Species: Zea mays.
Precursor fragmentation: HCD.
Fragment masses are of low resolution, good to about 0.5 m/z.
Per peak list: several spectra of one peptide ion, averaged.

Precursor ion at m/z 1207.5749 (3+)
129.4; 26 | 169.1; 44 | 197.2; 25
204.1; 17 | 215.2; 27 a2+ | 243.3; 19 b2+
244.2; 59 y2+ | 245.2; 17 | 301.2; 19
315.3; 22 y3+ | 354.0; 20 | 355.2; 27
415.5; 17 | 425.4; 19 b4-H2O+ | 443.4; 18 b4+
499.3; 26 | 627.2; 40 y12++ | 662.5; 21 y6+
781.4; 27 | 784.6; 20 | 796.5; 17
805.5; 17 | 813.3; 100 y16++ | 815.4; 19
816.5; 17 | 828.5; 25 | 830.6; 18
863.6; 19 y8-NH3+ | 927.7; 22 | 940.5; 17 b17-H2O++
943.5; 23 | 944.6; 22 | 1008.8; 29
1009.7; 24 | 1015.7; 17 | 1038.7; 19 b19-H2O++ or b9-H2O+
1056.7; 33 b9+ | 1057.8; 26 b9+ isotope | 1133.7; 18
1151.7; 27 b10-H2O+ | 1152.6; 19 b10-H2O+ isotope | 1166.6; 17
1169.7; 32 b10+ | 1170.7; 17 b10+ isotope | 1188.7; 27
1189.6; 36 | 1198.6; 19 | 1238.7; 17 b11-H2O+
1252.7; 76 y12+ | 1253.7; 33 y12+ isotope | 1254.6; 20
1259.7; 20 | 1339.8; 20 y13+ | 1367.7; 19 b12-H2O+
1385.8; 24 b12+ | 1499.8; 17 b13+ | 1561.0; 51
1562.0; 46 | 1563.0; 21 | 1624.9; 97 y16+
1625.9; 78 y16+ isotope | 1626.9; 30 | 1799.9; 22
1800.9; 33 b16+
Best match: EIEAVFEHTLSENEGN(+0.98)PVPSTSPFGAM(+15.99)ASLFAPK
Estimated confidence: leaning, 65%
Could also be: EIEAVFEHTLSEN(+0.98)EGNPVPSTSPFGAM(+15.99)ASLFAPK (doubtful, 25%)
The peaks do not settle the modification site.